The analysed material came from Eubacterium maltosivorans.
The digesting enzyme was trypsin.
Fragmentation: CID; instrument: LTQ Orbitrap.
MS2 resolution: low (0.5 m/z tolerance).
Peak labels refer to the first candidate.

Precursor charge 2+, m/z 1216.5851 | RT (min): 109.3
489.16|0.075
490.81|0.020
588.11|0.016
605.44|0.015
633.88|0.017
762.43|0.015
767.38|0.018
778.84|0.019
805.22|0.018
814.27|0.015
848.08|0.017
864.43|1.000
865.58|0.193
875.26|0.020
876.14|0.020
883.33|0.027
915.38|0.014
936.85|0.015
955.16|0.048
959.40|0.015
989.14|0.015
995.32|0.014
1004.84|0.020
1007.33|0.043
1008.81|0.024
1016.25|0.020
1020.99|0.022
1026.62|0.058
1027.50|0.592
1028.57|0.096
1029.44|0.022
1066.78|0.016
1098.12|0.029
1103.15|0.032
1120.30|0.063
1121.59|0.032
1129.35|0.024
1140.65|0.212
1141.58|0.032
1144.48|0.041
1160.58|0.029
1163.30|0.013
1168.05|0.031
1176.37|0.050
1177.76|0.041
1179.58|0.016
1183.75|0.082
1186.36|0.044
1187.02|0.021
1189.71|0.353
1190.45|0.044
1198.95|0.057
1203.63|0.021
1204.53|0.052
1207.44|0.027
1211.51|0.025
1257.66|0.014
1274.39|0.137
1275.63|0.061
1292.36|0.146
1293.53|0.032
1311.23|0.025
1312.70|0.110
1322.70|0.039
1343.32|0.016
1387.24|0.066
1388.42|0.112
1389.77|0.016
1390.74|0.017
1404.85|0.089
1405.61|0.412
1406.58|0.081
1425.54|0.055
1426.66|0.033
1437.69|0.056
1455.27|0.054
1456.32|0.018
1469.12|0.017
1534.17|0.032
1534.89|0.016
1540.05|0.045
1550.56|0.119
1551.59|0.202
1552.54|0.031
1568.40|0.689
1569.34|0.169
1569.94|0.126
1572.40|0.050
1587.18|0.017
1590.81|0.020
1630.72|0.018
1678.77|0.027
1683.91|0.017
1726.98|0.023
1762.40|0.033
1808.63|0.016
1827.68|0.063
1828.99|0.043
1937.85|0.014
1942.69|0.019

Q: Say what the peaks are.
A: 864.43 [y7], 1027.50 [y8], 1140.65 [y9], 1211.51 [y10], 1312.70 [y11], 1425.54 [y12], 1827.68 [y16], 1020.99 [y18 2+], 1007.33 [b9], 1120.30 [b10], 1292.36 [b12], 1405.61 [b13], 1568.40 [b14], 1203.63 [b11-H2O], 1204.53 [b11-NH3], 1274.39 [b12-H2O], 1388.42 [b13-NH3], 1550.56 [b14-H2O], 1551.59 [b14-NH3], 1207.44 [p-H2O 2+], 865.58 [y7 isotope], 1028.57 [y8 isotope], 1141.58 [y9 isotope], 1293.53 [b12 isotope], 1406.58 [b13 isotope], 1426.66 [y12 isotope], 1552.54 [b14-NH3 isotope], 1569.34 [b14 isotope]

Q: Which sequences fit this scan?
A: IYDNVTGEDITALYPYDNVTR
How sure: 0.99

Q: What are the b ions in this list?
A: b9, b10, b12, b13 and b14.

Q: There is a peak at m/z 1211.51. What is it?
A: The ion observed at m/z 1211.51 is y10. It represents the last 10 residues (ALYPYDNVTR), charge 1+.

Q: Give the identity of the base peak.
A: m/z 864.43 corresponds to y7, i.e. the last 7 residues (PYDNVTR), charge 1+.

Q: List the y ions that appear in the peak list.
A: y7, y8, y9, y10, y11, y12, y16 and y18.